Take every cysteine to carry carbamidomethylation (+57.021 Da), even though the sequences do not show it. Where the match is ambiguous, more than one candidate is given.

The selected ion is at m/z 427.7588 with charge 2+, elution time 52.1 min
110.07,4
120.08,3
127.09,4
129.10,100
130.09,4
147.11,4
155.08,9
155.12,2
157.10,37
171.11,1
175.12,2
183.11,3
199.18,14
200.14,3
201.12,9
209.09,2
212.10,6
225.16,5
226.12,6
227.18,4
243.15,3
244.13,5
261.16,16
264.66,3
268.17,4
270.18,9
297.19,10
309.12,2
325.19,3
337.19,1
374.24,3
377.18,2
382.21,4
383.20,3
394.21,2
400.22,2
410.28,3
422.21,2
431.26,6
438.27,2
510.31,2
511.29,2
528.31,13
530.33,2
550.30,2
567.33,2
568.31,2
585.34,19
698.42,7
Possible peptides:
1. [Carbamyl]-ILGPGLNK (prob. 0.90)
PTMs: carbamylation on the N-terminus
Calculated monoisotopic mass: 853.5022 Da
Mass error: +1.0 ppm
Share of listed intensity explained: 73%
Bonds covered: 7 of 7
Species: Homo sapiens
Observed mass: 853.503 Da
Residues whose order the peaks leave open: none
Peak annotations:
127.09 → GP-CO internal
129.10 → a1
130.09 → y1-NH3
147.11 → y1
155.08 → GP internal
157.10 → b1
171.11 → LG internal
212.10 → GPG internal
243.15 → y2-H2O
244.13 → y2-NH3
261.16 → y2
264.66 → y5(2+)
268.17 → LGP internal
270.18 → b2
325.19 → LGPG internal
374.24 → y3
382.21 → PGLN internal
431.26 → y4
528.31 → y5
568.31 → y6-NH3
585.34 → y6
698.42 → y7

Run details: Sample: Homo sapiens. The sample: strain: HEK293T; material: cells; treatment: RAD52-FLAG bait; extract: anti-FLAG immunoprecipitation. Proteolysis was carried out with trypsin. MS/MS on Q Exactive, fragmentation by HCD.